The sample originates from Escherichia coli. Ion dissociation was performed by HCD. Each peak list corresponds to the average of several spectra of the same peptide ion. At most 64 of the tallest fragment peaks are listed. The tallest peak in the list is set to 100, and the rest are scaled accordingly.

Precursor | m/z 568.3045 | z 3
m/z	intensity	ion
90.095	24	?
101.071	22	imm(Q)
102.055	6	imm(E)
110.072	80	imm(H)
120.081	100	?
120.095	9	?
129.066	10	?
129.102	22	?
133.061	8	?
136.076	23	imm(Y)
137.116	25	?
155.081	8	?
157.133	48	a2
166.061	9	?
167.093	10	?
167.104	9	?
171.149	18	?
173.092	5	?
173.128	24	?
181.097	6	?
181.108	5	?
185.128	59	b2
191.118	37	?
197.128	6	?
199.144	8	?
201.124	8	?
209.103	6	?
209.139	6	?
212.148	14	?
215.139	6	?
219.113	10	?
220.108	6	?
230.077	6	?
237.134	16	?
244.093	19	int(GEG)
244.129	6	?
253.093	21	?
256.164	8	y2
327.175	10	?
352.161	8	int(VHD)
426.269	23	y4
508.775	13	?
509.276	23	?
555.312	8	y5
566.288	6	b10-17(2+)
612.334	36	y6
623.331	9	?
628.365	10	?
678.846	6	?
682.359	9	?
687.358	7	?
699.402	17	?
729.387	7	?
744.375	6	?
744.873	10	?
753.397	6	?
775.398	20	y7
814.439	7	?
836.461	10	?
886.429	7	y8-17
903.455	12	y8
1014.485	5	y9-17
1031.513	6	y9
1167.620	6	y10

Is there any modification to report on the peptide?
Yes, list a heavy SILAC label on K6 and a heavy SILAC label on R15.

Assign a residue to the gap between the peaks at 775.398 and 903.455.
The difference is 128.057, which corresponds to glutamine (Q), residue mass 128.059.

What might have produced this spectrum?
#1 AIVHDK(+8.01)QQYGEGLAR(+10.01) - 99%